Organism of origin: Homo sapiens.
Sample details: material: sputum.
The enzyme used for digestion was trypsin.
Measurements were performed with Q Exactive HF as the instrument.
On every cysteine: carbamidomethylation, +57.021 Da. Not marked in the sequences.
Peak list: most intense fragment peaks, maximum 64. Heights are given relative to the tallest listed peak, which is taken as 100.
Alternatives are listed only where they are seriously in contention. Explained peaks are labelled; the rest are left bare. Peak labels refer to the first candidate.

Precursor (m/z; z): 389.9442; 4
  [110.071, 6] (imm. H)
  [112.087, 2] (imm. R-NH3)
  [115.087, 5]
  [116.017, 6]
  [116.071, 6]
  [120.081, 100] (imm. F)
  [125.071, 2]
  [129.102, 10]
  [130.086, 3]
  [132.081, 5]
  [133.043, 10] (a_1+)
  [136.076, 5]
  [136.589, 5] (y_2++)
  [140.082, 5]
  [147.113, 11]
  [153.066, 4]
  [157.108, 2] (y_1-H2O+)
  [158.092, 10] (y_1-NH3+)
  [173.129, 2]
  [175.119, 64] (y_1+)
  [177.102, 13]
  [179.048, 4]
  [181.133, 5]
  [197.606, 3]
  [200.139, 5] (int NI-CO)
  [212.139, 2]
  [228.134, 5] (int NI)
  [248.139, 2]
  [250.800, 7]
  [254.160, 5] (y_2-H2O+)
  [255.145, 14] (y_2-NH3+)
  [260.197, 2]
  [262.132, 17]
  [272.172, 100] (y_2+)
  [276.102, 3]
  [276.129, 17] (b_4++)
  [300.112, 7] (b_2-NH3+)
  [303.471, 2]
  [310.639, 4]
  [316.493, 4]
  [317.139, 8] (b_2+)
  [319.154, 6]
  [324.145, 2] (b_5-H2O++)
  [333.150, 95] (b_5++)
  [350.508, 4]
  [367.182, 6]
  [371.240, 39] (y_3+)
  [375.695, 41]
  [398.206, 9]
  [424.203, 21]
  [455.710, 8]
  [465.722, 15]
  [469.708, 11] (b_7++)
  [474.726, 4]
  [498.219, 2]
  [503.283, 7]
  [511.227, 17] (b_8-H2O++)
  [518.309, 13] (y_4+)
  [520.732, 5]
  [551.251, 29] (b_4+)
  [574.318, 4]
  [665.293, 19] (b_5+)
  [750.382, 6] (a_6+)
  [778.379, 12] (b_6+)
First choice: CRPHNICTFVPR (almost certain, 99%)
PTMs: only the fixed ones
Species: Homo sapiens
Precursor neutral mass: 1555.748 Da
Specificity: one end was not made by the enzyme
Residues the ladder does not order: C1-R2, P3-H4